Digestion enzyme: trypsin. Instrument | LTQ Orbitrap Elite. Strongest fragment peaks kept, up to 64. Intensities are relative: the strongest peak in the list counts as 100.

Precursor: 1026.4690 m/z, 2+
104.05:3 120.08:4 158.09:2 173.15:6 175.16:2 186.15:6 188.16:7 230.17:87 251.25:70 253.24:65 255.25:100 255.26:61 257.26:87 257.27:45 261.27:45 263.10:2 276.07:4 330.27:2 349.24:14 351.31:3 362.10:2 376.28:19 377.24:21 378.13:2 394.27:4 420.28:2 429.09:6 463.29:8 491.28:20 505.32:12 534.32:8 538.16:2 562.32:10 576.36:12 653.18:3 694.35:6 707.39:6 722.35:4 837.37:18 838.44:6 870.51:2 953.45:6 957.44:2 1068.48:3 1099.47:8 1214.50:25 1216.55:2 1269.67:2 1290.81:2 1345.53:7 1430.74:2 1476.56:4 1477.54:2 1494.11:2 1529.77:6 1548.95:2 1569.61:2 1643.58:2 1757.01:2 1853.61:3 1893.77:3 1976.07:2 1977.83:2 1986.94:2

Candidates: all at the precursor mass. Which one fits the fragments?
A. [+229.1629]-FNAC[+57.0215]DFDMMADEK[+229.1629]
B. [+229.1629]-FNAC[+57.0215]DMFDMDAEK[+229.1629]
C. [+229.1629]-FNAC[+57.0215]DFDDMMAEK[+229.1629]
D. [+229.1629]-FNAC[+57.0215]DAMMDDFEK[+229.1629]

Option C.

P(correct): 99%
Fragment matches:
whole tag	230.17
b8	1214.50
b1	377.24
b2	491.28
y1	376.28
b5	837.37
a1	349.24
y2	505.32
y3	576.36
b3	562.32
a3	534.32
b7	1099.47
a2	463.29
b9	1345.53
y4	707.39
y6	953.45
a4	694.35
y5	838.44
b4	722.35
Imm-F	120.08
Imm-M	104.05
y7	1068.48
int(C[+57.0215]DFD)	538.16
int(DFD)	378.13
int(DDM)	362.10